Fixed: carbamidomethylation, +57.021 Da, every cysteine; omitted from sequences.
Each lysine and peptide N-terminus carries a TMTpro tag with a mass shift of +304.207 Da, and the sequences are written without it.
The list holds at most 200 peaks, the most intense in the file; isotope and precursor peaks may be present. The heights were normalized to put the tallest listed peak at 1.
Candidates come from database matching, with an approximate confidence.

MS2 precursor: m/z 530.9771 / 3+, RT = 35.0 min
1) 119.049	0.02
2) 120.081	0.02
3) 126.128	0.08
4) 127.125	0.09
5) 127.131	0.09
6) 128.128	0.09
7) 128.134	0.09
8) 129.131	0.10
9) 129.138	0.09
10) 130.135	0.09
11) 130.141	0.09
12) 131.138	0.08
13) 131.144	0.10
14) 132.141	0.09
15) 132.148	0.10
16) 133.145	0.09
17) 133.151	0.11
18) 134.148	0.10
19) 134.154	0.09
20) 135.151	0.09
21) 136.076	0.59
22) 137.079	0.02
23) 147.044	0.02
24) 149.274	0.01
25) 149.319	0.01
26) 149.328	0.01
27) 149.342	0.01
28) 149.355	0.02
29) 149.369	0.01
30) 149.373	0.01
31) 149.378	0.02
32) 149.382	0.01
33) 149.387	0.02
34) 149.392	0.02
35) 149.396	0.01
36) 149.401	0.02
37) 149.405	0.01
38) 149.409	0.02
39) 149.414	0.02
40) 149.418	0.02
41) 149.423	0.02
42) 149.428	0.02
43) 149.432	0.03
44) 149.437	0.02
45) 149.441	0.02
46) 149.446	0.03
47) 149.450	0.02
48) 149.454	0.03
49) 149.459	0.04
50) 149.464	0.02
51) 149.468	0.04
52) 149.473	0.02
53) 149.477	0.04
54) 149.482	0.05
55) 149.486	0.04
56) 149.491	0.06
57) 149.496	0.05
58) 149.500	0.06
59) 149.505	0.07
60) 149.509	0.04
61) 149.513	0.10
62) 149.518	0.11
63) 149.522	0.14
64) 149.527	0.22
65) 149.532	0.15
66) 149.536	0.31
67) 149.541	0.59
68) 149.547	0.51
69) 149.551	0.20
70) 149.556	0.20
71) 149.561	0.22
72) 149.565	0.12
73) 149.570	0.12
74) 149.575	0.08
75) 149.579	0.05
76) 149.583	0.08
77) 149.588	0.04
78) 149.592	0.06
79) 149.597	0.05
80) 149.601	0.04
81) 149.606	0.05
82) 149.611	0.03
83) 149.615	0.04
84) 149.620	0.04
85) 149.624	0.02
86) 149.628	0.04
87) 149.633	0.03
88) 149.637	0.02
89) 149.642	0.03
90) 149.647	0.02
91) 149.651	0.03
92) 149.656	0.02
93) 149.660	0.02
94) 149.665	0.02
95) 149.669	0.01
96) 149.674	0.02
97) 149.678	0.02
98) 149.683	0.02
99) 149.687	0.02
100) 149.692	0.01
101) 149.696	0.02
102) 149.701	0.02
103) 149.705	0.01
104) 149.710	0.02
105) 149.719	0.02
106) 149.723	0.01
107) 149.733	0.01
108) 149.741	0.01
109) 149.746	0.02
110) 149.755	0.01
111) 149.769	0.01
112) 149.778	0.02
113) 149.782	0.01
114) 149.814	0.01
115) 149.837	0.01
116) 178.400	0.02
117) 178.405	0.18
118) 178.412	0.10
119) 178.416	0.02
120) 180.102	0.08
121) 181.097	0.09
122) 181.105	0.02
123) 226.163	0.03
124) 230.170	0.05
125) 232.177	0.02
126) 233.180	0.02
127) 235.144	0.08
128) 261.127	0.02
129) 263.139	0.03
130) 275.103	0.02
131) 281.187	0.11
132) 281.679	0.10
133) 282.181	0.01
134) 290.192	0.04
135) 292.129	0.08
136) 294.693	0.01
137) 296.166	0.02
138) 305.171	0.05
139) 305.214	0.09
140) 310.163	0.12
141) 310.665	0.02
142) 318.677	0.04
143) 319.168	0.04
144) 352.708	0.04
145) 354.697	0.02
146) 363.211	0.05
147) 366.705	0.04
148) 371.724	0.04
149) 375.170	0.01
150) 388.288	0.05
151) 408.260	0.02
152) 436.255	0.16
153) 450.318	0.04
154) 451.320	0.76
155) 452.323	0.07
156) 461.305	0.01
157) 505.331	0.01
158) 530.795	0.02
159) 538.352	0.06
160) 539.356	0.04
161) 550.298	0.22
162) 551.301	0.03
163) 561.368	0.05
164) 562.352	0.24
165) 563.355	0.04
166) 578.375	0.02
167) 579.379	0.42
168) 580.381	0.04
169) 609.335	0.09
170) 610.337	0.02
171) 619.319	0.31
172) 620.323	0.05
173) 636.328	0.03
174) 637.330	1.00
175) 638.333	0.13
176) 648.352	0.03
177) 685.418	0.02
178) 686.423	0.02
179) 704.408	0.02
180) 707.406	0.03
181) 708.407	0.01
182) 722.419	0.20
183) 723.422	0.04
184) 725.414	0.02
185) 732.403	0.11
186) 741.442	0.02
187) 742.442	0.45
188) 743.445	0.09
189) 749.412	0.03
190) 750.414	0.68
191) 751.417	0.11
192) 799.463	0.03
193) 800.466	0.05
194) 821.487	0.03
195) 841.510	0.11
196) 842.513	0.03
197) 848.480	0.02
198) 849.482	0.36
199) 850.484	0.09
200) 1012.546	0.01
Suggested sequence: MNSIVYQK, very strong
Modified residues: only the fixed ones
Elemental formula: C59[13C]14H121N13[15N]4O19S
Monoisotopic mass: 1589.9096 Da
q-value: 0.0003
Protein match: Protein PRRC2C (PRRC2C, Q9Y520)
Order not shown by the fragments: none
Marked peaks: reporter = 126.128 | reporter = 127.125 | reporter = 127.131 | reporter = 128.128 | reporter = 128.134 | reporter = 129.131 | reporter = 129.138 | reporter = 130.135 | reporter = 130.141 | reporter = 131.138 | reporter = 131.144 | reporter = 132.141 | reporter = 132.148 | reporter = 133.145 | reporter = 133.151 | reporter = 134.148 | reporter = 134.154 | reporter = 135.151 | Y immonium = 136.076 | Y immonium M+1 = 137.079 | y1++ = 226.163 | internal VY-CO = 235.144 | internal VY = 263.139 | y2-NH3++ = 281.679 | y2-NH3++ M+1 = 282.181 | y2++ = 290.192 | internal YQ = 292.129 | cleaved tag = 305.214 | y3-NH3++ = 363.211 | y3++ = 371.724 | a1 = 408.260 | b1 = 436.255 | y1 = 451.320 | y1 M+1 = 452.323 | b2 = 550.298 | b2 M+1 = 551.301 | y2-H2O = 561.368 | y2-NH3 = 562.352 | y2-NH3 M+1 = 563.355 | y2 = 579.379 | y2 M+1 = 580.381 | a3 = 609.335 | a3 M+1 = 610.337 | b3-H2O = 619.319 | b3-H2O M+1 = 620.323 | b3 = 637.330 | b3 M+1 = 638.333 | a4 = 722.419 | a4 M+1 = 723.422 | y3-NH3 = 725.414 | b4-H2O = 732.403 | y3 = 742.442 | y3 M+1 = 743.445 | b4 = 750.414 | b4 M+1 = 751.417 | a5 = 821.487 | y4 = 841.510 | y4 M+1 = 842.513 | b5 = 849.482 | b5 M+1 = 850.484 | b6 = 1012.546

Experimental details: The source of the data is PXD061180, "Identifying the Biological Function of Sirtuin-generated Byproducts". Organism: Homo sapiens. The sample: strain: HCT116; material: cell lysate; extract: soluble fraction after 48-58 °C heat gradient; multiplexed treatments: water control, O-acetyl-ADP-ribose, ADP-ribose, nicotinamide, NAD, AMP (1 mM each). Protease for the digest: trypsin. MS instrument: Orbitrap Fusion Lumos | fragmentation: HCD.